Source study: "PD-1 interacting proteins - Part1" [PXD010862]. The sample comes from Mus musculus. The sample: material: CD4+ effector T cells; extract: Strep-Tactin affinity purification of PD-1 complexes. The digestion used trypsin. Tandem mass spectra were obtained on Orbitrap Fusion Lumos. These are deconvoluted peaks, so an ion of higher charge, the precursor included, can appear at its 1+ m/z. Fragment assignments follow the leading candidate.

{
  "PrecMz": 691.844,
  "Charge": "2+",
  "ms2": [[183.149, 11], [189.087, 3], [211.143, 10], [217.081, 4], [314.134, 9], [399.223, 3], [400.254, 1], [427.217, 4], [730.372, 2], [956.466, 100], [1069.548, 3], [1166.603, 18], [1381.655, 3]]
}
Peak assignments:
ion	m/z
int(PI-CO)	183.15
a2	189.09
int(PI)	211.14
b2	217.08
b3	314.13
a4	399.22
y4	400.25
b4	427.22
y7	730.37
y9	956.47
y10	1069.55
y11	1166.60
Best match: SEPIPESNEGPVK [very likely]
Elemental formula: C59H95N15O23
Calculated mass: 1381.6725 Da
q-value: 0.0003
Protein: Protein disulfide-isomerase A3 (Pdia3, P27773)
Location: 367-379